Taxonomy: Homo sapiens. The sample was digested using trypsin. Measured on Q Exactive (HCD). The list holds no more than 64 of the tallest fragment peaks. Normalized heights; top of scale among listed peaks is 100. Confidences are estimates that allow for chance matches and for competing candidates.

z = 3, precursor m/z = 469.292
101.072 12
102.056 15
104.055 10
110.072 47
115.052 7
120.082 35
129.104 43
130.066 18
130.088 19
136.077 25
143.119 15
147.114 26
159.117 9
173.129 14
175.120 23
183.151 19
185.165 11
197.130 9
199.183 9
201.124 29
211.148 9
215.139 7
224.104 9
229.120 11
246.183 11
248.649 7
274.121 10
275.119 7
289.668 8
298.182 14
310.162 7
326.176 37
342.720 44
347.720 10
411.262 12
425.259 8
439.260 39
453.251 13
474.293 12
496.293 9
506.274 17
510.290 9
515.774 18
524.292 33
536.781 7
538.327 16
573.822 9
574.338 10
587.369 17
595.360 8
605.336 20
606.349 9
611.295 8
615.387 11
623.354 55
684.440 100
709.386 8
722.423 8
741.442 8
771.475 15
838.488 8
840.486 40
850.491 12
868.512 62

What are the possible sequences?
- LTHTAVVPLDLVK | 99%

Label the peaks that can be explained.
ion	m/z
y6	684.44
b6	623.35
imm. H	110.07
y6^2	342.72
y1-18	129.10
internal PLDL	439.26
b5	524.29
y1	147.11
b6-18	605.34
y1-17	130.09
b5-18	506.27
internal PLDLV	538.33
b4	453.25
y4	474.29
y2	246.18
b2-18	197.13
a5	496.29
b7	722.42
a6	595.36
b2	215.14

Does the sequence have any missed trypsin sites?
It has none.